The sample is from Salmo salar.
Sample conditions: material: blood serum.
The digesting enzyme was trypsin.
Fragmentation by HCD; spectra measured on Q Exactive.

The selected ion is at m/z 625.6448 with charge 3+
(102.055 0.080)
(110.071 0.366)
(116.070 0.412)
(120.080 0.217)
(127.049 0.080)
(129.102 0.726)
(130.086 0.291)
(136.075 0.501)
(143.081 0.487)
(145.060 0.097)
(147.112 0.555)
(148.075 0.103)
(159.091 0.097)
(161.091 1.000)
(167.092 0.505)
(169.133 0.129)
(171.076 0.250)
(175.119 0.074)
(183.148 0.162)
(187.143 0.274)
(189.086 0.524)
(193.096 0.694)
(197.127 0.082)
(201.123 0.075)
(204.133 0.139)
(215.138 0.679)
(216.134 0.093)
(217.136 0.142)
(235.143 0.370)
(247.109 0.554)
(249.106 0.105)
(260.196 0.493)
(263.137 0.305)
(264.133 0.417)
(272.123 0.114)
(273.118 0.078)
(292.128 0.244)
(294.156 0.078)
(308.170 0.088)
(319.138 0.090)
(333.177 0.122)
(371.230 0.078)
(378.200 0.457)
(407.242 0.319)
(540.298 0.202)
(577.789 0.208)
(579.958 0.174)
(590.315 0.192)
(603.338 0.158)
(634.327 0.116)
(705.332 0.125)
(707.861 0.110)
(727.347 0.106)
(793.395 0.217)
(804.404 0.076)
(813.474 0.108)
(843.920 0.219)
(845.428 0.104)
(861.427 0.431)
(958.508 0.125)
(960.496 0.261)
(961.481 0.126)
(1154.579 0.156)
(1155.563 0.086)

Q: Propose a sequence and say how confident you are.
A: TSTGNFLH(cam)VGVDSNELK, fairly high

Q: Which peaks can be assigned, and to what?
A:
- 161.091: a2
- 129.102: y1-H2O
- 147.112: y1
- 189.086: b2
- 260.196: y2
- 861.427: y8
- 110.071: imm. H
- 130.086: y1-NH3
- 960.496: y9
- 171.076: b2-H2O
- 843.920: y15++
- 120.080: imm. F
- 793.395: y14++
- 577.789: y10++
- 590.315: y5
- 1154.579: y10
- 705.332: y6
- 634.327: y11++
- 272.123: b3-H2O
- 707.861: y12++
- 319.138: GNF internal
- 102.055: imm. E
- 273.118: TGN internal
- 371.230: y3-H2O
- 804.404: y7

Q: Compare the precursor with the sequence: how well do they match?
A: The mass error is -2.4 ppm, as the calculated m/z is 625.6463.